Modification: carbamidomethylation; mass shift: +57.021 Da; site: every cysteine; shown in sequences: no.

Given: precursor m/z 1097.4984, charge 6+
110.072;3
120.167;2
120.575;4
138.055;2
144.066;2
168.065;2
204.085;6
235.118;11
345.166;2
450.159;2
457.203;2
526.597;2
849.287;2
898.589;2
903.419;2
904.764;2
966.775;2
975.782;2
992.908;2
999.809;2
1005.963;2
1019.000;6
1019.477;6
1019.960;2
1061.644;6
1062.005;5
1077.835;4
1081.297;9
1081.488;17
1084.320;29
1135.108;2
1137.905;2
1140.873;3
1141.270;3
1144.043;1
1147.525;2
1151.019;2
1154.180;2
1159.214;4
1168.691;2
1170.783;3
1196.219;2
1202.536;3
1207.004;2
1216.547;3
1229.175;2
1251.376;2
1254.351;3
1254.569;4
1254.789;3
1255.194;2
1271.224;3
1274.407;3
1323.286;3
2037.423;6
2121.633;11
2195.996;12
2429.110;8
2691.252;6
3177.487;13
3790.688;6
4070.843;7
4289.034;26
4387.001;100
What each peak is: none
Sequence: unidentified

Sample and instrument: The sample was taken from Homo sapiens. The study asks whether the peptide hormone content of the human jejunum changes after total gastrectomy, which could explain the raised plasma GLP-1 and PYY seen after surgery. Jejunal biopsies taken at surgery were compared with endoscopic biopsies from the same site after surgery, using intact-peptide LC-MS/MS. The sample: material: jejunum biopsy tissue; extract: peptides, guanidine HCl homogenate, acetonitrile precipitation, HLB solid phase extraction, reduced and alkylated. These peptides were analyzed without prior protease digestion. For these measurements the instrument was Q Exactive.